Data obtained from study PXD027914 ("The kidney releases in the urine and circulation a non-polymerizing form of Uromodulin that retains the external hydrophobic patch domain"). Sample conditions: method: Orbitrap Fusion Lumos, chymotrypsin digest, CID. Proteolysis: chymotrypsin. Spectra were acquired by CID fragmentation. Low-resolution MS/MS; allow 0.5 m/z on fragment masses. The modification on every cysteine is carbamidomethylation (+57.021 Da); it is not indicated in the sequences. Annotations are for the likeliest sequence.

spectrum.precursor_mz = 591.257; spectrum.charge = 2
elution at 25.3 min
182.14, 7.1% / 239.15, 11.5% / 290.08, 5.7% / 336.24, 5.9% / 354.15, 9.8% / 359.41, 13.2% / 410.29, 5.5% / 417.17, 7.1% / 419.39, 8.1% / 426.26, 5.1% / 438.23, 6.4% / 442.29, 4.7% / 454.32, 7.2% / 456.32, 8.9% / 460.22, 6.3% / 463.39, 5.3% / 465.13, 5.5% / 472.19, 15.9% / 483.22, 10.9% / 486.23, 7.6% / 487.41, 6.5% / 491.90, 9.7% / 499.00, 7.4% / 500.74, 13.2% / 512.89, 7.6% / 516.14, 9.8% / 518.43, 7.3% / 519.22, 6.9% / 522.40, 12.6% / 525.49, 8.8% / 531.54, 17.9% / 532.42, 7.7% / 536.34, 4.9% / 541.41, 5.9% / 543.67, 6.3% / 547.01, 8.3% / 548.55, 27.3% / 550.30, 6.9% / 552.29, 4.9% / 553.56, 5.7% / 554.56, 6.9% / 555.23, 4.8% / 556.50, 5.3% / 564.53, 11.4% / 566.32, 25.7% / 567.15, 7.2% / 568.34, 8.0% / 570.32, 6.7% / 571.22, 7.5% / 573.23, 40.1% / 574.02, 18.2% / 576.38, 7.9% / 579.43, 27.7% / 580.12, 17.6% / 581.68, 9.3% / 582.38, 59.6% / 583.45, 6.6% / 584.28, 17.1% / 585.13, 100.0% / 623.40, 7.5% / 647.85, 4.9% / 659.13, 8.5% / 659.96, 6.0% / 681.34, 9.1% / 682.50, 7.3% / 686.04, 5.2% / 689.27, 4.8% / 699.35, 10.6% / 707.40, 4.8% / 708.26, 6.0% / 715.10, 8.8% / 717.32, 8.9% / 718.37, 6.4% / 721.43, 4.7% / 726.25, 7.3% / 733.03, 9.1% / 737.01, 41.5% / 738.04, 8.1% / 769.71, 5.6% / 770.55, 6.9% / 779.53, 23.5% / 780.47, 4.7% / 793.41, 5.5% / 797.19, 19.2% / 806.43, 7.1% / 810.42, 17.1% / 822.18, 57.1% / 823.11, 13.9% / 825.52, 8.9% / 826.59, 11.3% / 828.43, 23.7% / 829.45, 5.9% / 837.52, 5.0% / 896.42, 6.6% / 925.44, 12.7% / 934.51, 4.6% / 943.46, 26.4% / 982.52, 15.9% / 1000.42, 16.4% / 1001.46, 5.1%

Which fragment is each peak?
182.14 -> y1 | 239.15 -> y2 | 354.15 -> y3 | 438.23 -> b4-H2O | 456.32 -> b4 | 465.13 -> y4-H2O | 483.22 -> y4 | 566.32 -> b5-H2O | 567.15 -> b5-H2O 13C | 582.38 -> prec-H2O++ | 584.28 -> b5 | 681.34 -> b6-H2O | 699.35 -> b6 | 708.26 -> y6-H2O | 726.25 -> y6 | 810.42 -> b7-H2O | 828.43 -> b7 | 829.45 -> b7 13C | 896.42 -> y8 | 925.44 -> b8-H2O | 943.46 -> b8 | 982.52 -> b9-H2O | 1000.42 -> b9 | 1001.46 -> b9 13C

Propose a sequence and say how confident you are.
ERGLQDEDGY, very strong

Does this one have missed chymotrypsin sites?
Missed sites: 1, after L4.